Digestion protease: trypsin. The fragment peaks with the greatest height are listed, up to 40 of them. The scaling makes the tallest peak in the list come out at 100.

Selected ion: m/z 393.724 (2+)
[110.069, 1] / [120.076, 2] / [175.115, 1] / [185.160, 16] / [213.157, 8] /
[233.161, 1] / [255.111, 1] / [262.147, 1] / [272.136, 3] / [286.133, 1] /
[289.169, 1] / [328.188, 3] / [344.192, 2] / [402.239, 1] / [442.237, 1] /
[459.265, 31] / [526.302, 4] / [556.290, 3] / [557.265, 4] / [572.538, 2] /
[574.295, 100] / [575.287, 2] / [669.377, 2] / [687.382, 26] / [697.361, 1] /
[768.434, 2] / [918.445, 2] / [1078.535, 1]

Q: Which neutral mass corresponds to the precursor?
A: The expression (m/z − 1.00728) × 2 evaluates to 785.433 Da.

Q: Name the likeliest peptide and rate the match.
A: VLDGLNR [99%]

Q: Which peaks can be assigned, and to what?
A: [(175.115, "y1"), (185.160, "a2"), (213.157, "b2"), (272.136, "y2-NH3"), (289.169, "y2"), (328.188, "b3"), (344.192, "y6++"), (402.239, "y3"), (442.237, "y4-NH3"), (459.265, "y4"), (556.290, "y5-H2O"), (557.265, "y5-NH3"), (574.295, "y5"), (669.377, "y6-H2O"), (687.382, "y6")]

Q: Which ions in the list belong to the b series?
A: b2 and b3.

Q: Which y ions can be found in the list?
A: y1, y2, y3, y4, y5 and y6.

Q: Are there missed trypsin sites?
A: It has none.

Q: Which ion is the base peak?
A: The identity of the m/z 574.295 peak is y5: the last 5 residues (DGLNR), charge 1+.